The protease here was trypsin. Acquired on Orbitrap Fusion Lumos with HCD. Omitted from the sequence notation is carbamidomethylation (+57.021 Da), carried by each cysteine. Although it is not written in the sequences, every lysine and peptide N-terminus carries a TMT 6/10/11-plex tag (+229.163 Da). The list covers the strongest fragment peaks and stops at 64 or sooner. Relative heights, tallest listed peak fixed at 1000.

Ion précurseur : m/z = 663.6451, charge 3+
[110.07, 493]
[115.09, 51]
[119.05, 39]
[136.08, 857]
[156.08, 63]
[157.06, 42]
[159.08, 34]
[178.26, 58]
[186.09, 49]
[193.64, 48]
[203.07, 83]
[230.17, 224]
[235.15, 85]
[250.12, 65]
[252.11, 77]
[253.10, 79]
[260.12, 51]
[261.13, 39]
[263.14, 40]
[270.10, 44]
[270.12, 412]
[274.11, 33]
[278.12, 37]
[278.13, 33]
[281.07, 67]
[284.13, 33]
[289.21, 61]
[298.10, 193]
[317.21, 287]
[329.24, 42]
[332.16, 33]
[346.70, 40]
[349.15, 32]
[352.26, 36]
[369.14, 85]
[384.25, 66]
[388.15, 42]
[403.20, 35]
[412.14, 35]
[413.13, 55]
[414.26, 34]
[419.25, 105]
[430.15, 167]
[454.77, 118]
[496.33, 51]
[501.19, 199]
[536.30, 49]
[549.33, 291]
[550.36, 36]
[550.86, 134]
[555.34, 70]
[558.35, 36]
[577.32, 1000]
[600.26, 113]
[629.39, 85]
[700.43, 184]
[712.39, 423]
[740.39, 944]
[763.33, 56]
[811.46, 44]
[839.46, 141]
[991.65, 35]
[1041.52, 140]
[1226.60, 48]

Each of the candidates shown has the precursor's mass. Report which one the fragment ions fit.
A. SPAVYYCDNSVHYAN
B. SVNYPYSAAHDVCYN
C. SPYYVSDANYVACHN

SPYYVSDANYVACHN, listed as C. Looking at matched b and y ions, we get 2 for A, 1 for B and 12 for C.

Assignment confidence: 0.99
Peak assignments: 110.07 imm H, 136.08 imm Y, 186.09 int(AN), 203.07 int(SD), 230.17 cleaved tag, 235.15 int(YV-CO), 250.12 int(NY-CO), 252.11 y2-H2O+, 253.10 y2-NH3+, 261.13 int(PY), 263.14 int(YV), 270.10 int(CH-CO), 270.12 y2+, 274.11 int(SDA), 278.12 int(NY), 289.21 a1+, 298.10 int(CH), 317.21 b1+, 349.15 int(ANY), 369.14 int(ACH), 388.15 int(SDAN), 412.14 y3-H2O+, 413.13 y3-NH3+, 414.26 b2+, 430.15 y3+, 501.19 y4+, 549.33 a3+, 577.32 b3+, 600.26 y5+, 712.39 a4+, 740.39 b4+, 763.33 y6+, 811.46 a5+, 839.46 b5+, 1041.52 b7+, 1226.60 b9+